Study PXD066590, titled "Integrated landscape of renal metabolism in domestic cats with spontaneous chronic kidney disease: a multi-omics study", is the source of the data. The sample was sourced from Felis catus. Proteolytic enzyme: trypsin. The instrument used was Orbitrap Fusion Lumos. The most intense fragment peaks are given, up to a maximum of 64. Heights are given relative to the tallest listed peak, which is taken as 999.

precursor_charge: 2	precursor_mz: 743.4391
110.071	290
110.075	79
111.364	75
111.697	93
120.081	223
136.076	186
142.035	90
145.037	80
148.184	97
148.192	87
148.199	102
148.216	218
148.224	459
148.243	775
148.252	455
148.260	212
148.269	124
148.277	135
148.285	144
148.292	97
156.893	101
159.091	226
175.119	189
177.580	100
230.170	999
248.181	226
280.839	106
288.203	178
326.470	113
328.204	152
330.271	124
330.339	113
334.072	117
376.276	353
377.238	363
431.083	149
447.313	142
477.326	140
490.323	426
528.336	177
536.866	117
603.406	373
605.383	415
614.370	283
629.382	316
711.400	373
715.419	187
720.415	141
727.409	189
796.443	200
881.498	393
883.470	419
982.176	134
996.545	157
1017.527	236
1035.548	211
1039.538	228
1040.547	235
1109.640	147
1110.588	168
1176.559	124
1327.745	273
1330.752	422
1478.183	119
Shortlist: {"[TMT6plex]-FLLYDQTK[TMT6plex]": 0.99}
PTMs: a TMT 6/10/11-plex tag on the N-terminus and a TMT 6/10/11-plex tag on K8
Order not shown by the fragments: none
Annotated peaks:
110.071	290 <n/a>
110.075	79 <n/a>
111.364	75 <n/a>
111.697	93 <n/a>
120.081	223 <imm F>
136.076	186 <imm Y>
142.035	90 <n/a>
145.037	80 <n/a>
148.184	97 <n/a>
148.192	87 <n/a>
148.199	102 <n/a>
148.216	218 <n/a>
148.224	459 <n/a>
148.243	775 <n/a>
148.252	455 <n/a>
148.260	212 <n/a>
148.269	124 <n/a>
148.277	135 <n/a>
148.285	144 <n/a>
148.292	97 <n/a>
156.893	101 <n/a>
159.091	226 <n/a>
175.119	189 <n/a>
177.580	100 <n/a>
230.170	999 <intact tag>
248.181	226 <n/a>
280.839	106 <n/a>
288.203	178 <n/a>
326.470	113 <n/a>
328.204	152 <n/a>
330.271	124 <n/a>
330.339	113 <n/a>
334.072	117 <n/a>
376.276	353 <y1>
377.238	363 <b1>
431.083	149 <n/a>
447.313	142 <n/a>
477.326	140 <y2>
490.323	426 <b2>
528.336	177 <n/a>
536.866	117 <n/a>
603.406	373 <b3>
605.383	415 <y3>
614.370	283 <n/a>
629.382	316 <n/a>
711.400	373 <n/a>
715.419	187 <n/a>
720.415	141 <y4>
727.409	189 <n/a>
796.443	200 <n/a>
881.498	393 <b5>
883.470	419 <y5>
982.176	134 <n/a>
996.545	157 <y6>
1017.527	236 <n/a>
1035.548	211 <n/a>
1039.538	228 <n/a>
1040.547	235 <n/a>
1109.640	147 <y7>
1110.588	168 <n/a>
1176.559	124 <n/a>
1327.745	273 <n/a>
1330.752	422 <n/a>
1478.183	119 <n/a>